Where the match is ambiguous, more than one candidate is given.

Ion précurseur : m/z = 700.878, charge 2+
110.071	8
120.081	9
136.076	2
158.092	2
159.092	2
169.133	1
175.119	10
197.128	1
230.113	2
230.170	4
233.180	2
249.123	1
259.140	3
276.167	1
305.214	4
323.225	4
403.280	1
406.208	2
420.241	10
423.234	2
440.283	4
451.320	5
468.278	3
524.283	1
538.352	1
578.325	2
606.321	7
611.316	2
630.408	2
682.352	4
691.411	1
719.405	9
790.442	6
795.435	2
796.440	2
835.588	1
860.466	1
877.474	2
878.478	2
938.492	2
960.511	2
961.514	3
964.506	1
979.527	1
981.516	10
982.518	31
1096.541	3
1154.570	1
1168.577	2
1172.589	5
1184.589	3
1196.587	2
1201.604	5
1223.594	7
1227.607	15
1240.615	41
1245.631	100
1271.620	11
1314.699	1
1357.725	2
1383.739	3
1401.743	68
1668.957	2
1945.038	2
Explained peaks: F immonium (120.081) | y1-NH3 (158.092) | W immonium (159.092) | y1 (175.119) | y2-NH3 (259.140) | y2 (276.167) | tag ion (305.214) | y3-NH3 (406.208) | b1 (420.241) | y3 (423.234) | y4 (524.283) | a2 (578.325) | b2 (606.321) | y5 (611.316) | y6 (682.352) | a3 (691.411) | b3 (719.405) | b4 (790.442) | y7 (795.435) | b5 (877.474) | b6-H2O (960.511) | y8 (981.516)
Candidate: [+304.2071]-DWLASTFTR
Match confidence: firm, 99%
Runners-up: -
Elemental formula: C58[13C]7H98N14[15N]2O18; Bonds covered: 8 of 8; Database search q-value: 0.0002; Observed mass: 1399.741 Da; Order taken from the database: none

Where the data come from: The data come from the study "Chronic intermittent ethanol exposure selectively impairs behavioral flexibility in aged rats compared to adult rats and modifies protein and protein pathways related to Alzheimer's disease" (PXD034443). organism=Rattus norvegicus. Conditions of this sample: material: hippocampus; time: young adult (8 weeks old at start); tmt mix: ethanol gavage and water gavage rats; fraction: 13. The peptides come from proteins digested with trypsin. Spectra from Q Exactive HF.